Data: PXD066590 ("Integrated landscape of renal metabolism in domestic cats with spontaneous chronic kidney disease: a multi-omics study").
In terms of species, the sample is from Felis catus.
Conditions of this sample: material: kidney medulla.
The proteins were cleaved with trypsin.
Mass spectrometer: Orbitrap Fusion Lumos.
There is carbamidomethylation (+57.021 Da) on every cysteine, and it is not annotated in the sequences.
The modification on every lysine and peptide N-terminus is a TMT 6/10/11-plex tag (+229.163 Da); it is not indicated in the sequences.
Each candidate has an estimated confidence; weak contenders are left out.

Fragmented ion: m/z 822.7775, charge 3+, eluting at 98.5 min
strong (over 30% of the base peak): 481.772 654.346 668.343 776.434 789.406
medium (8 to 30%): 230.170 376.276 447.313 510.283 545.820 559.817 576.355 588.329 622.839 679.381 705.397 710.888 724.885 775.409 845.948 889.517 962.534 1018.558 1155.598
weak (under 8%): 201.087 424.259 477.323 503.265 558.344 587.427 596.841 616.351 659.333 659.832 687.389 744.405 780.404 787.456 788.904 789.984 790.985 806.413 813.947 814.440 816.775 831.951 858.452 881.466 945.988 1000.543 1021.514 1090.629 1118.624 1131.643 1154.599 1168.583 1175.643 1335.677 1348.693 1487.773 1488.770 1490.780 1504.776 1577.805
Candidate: KMEDGVGCLEIAEEAK
How sure: 99%
Mass error: -0.3 ppm | Intensity explained: 76% | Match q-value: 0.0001 | Protein match: Myosin-9 (MYH9, A0ABI7YXZ1) | Residues the ladder does not order: M2-E3
Identified fragments: 201.087 int. AE; 230.170 cleaved tag; 376.276 y_1; 424.259 b_3(2+); 447.313 y_2; 481.772 b_4(2+); 510.283 b_5(2+); 558.344 y_3-18; 559.817 b_6(2+); 576.355 y_3; 587.427 b_1; 588.329 b_7(2+); 659.333 b_8-18(2+); 659.832 b_8-17(2+); 668.343 b_8(2+); 687.389 y_4-18; 705.397 y_4; 724.885 b_9(2+); 776.434 y_5; 780.404 b_10-18(2+); 789.406 b_10(2+); 816.775 precursor-18(3+); 845.948 b_11(2+); 881.466 b_12(2+); 889.517 y_6; 945.988 b_13(2+); 962.534 b_4; 1000.543 y_7-18; 1018.558 y_7; 1090.629 a_6; 1118.624 b_6; 1131.643 y_8; 1175.643 b_7; 1335.677 b_8; 1348.693 y_10; 1487.773 y_12-17; 1488.770 y_12-17 13C; 1504.776 y_12; 1577.805 b_10